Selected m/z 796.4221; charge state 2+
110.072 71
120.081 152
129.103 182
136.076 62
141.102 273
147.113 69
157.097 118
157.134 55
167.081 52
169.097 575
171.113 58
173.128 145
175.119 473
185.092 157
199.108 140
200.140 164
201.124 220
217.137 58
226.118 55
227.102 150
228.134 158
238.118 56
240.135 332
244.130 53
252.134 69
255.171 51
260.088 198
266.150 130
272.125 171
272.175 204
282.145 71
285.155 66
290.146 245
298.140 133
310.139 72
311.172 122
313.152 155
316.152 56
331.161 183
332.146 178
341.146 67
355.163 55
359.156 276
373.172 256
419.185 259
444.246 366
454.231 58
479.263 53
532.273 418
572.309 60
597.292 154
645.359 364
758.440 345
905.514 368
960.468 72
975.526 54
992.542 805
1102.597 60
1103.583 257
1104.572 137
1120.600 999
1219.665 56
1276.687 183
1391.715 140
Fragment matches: 1120.600 -> y9, 992.542 -> y8, 175.119 -> y1, 532.273 -> y4, 905.514 -> y7, 645.359 -> y5, 758.440 -> y6, 359.156 -> internal SDGV, 419.185 -> y3, 1103.583 -> y9-NH3, 373.172 -> b4, 290.146 -> y2, 201.124 -> b2, 260.088 -> internal SDG, 1276.687 -> y11, 129.103 -> internal GV-CO, 272.125 -> internal DGV, 200.140 -> internal VQ-CO, 228.134 -> internal VQ, 120.081 -> Imm-F, 173.128 -> a2, 1391.715 -> y12, 298.140 -> b3-H2O, 157.097 -> internal GV, 285.155 -> internal GVQ, 1102.597 -> y9-H2O, 454.231 -> b5-H2O, 1219.665 -> y10, 316.152 -> b3, 355.163 -> b4-H2O
Candidates, best first: {"LSDGVQSFLLLEDR": "very high, 99%"}
Modified residues: none | Formula: C70H114N18O24 | Error: +2.7 ppm | Bonds covered: 12 of 13 | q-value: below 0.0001 | Source protein: Uncharacterized protein (Pden_1982, A1B3I0) | Protein positions: 60-73 | Species: Paracoccus denitrificans | Observed mass: 1590.830 Da

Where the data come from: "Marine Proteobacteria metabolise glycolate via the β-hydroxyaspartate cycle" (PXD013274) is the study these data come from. Biological source: Paracoccus denitrificans PD1222. The sample: strain: PD1222; material: cells; time: mid-exponential phase; extract: SDS lysate, tryptic peptides (SP3). Peptides were produced with trypsin as the protease. Measured on Q Exactive.